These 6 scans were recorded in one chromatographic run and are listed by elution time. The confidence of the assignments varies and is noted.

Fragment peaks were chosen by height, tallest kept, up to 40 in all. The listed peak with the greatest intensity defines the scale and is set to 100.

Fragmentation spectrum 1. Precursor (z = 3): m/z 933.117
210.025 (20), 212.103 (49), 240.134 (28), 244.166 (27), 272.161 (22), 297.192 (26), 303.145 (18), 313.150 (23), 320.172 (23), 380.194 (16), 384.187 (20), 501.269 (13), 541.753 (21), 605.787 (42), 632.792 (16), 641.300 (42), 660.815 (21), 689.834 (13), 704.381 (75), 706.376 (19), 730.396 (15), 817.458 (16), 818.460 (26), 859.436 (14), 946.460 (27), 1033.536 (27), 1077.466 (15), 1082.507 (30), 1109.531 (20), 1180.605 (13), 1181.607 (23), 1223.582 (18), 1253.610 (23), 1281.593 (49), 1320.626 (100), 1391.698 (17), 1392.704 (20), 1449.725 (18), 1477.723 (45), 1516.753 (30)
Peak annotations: 244.166 y2 +PK, 730.396 y6, 859.436 y7 +E, 946.460 y8 +S, 1109.531 y9 +Y, 1223.582 y10 +N, 1320.626 y11 +P, 660.815 y11^2+, 1516.753 y13 +PV, 320.172 b2 +YR, 1082.507 b9, 541.753 b9^2+, 605.787 b10^2+ +Q, 1281.593 b11 +A, 641.300 b11^2+, 689.834 b12^2+ +P, 1477.723 b13 +V, 303.145 b2-17, 632.792 b11-17^2+, 1253.610 a11, 1449.725 a13, 212.103 int(PN)
Peptide candidates:
  YRPHQN[+0.9840]GIDQAPVPNYSEINQMPK (prob. 95%)
Mods: deamidation on N6; Theoretical neutral mass: 2796.3290 Da; Taxon: Leishmania tarentolae; Order not shown by the fragments: Y1-R2, P3-D9, I19-M22, P23-K24

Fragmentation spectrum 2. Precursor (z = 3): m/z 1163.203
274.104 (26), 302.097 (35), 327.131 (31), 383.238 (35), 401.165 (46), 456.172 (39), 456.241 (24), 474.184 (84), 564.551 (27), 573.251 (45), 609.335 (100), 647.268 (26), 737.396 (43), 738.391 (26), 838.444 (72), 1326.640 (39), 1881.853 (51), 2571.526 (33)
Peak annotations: 383.238 y3 +HVK, 609.335 y5 +PE, 737.396 y7 +GA, 838.444 y8 +T, 1326.640 y13, 401.165 b4, 573.251 b6 +TA, 274.104 int(GDT), 302.097 int(EGD)
Peptide candidates:
  VEGDTAPLSASPFAYVEDYM[+15.9949]GSNMVTGAPEHVK via the M+2 peak (prob. 55%)

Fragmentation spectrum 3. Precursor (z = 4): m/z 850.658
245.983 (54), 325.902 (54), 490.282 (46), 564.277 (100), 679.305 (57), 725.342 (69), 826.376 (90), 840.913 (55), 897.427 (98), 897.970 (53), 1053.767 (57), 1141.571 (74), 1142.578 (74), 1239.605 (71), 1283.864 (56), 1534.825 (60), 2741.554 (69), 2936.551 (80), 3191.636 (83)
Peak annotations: 564.277 y4, 679.305 y5 +D, 826.376 y6 +F, 897.427 y7 +A, 1239.605 y10 +VDK
Peptide candidates:
  AGDTDSRQQLAYFLHDPLMVDKAFDEYPR via the M+1 peak (prob. 55%)

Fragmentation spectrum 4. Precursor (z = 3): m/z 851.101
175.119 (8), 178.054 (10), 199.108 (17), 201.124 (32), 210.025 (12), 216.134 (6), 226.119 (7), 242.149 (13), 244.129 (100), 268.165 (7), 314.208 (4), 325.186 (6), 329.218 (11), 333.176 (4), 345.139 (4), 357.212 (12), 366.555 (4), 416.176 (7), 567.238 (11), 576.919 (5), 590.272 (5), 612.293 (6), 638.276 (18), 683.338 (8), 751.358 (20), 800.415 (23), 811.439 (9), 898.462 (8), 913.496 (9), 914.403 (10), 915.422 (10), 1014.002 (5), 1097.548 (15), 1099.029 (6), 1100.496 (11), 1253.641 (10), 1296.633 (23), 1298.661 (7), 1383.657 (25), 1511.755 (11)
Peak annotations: 175.119 y1 +R, 567.238 y4 +C[+57.0215]MT, 638.276 y5 +A, 751.358 y6 +L, 1100.496 y8 +WY, 1296.633 y10 +PV, 1383.657 y11 +S, 1511.755 y12 +K, 1097.548 y20^2+, 244.129 b3 +SGV, 357.212 b4 +L, 226.119 b3-18, 216.134 a3, 329.218 a4, 268.165 int(PAV), 325.186 int(PAVG), 345.139 int(GSEA)
Peptide candidates:
  SGVLPAVGSEAAKSPVWYLAC[+57.0215]MTR via the M+1 peak (prob. 90%)
Mods: carbamidomethylation on C21; Theoretical neutral mass: 2549.2771 Da; Taxon: Leishmania tarentolae; Order not shown by the fragments: S1-V3, P5-A12, P15-V16, W17-Y18, C21-T23

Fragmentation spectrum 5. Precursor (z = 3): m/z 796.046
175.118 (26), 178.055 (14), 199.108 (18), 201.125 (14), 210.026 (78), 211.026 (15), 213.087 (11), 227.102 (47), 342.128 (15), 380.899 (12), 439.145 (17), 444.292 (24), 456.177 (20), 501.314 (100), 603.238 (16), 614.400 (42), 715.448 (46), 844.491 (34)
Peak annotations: 175.118 y1 +R, 444.292 y4 +GVL, 501.314 y5 +G, 614.400 y6 +I, 715.448 y7 +T, 844.491 y8 +E, 456.177 b4, 603.238 b5 +F, 439.145 b4-17, 199.108 int(PE-28), 201.125 int(TV), 227.102 int(PE), 342.128 int(PED)
Peptide candidates:
  DNPEFYTVPEDSM[+15.9949]ETIGGVLR via the M+1 peak (prob. 90%)
Mods: oxidation on M13; Theoretical neutral mass: 2384.0842 Da; Taxon: Leishmania tarentolae; Order not shown by the fragments: D1-E4, Y6-M13, G18-L20

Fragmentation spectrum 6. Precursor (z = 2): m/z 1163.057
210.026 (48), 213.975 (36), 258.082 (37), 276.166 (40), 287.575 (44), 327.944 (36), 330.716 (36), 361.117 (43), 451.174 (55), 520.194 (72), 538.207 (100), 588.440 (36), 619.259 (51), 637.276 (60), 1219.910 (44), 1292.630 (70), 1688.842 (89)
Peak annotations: 276.166 y2 +TR, 1292.630 y12, 1688.842 y15 +PWL, 451.174 b4, 538.207 b5 +S, 637.276 b6 +V, 520.194 b5-18, 619.259 b6-18
Peptide candidates:
  C[+39.9949]GLHSVPWLPPAMGAYTLDTR (prob. 35%)

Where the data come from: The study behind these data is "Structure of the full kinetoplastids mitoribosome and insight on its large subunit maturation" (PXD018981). Organisms in this study: Leishmania tarentolae and Trypanosoma cruzi cruzi. For digestion, trypsin was used. Spectra were acquired on Q Exactive.